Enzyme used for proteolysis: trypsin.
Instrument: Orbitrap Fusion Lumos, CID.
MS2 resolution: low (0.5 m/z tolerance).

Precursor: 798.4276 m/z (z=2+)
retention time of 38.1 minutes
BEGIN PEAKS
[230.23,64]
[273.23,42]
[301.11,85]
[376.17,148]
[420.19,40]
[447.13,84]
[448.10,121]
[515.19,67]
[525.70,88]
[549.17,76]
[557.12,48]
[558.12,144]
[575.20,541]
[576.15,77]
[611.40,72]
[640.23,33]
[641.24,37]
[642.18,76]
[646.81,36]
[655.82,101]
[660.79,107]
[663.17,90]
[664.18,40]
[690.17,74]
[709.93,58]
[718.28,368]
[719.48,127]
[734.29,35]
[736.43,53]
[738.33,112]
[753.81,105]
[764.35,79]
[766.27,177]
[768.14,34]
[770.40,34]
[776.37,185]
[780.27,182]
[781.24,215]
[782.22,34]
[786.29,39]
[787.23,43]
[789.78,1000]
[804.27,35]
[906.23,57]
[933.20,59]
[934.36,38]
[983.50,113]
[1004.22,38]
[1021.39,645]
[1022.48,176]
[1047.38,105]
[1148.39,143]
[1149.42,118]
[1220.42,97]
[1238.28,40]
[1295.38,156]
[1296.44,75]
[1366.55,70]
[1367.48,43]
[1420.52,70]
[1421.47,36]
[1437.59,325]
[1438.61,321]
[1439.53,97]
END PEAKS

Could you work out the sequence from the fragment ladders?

The 2+ precursor at m/z 798.4276 corresponds to a neutral mass of 1594.841 Da.

The y series goes from the C-terminus, and its starting value is water plus a proton (19.018):
y1 376.17: +357.15 = K(+229.16)
y2 447.13: +70.96 = A
y3 575.20: +128.07 = Q
y4 690.17: +114.97 = D
y5 804.27: +114.10 = N
y6 933.20: +128.93 = E
y7 1047.38: +114.18 = N
y8 1148.39: +101.01 = T
y9 1295.38: +146.99 = F
Beyond the last y ion, up to the whole peptide (MH+): 300.47 = A with the terminal +229.16

b series from the N-terminal end, starting value H+ (1.007):
b1 301.11: +300.10 = A with the terminal +229.16
b2 448.10: +146.99 = F
b3 549.17: +101.07 = T
b4 663.17: +114.00 = N
b6 906.23: +243.06 = a gap consistent with D + Q, or E + N, or G + W, or R + S
b7 1021.39: +115.16 = D
b8 1149.42: +128.03 = Q
b9 1220.42: +71.00 = A
MH+ less water exceeds the last b ion by 357.42, corresponding to K(+229.16)

[+229.1629]-AFTNENDQAK[+229.1629], calculated mass 1594.836 Da, is the peptide that was matched.

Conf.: 99%
Identified fragments: b7 1021.39 | y3 575.20 | b7 isotope 1022.48 | y9 1295.38 | y1 376.17 | y3-NH3 558.12 | y8 1148.39 | b2 448.10 | b8 1149.42 | y7 1047.38 | b9 1220.42 | b4 663.17 | b1 301.11 | y2 447.13 | a5 764.35 | y3 isotope 576.15 | b3 549.17 | y9 isotope 1296.44 | y4 690.17 | y7-H2O 2+ 515.19 | y6 933.20 | b6 906.23 | y5-NH3 787.23 | b4 isotope 664.18 | a2 420.19 | y5-H2O 786.29 | b7-NH3 1004.22 | y6 isotope 934.36 | y5 804.27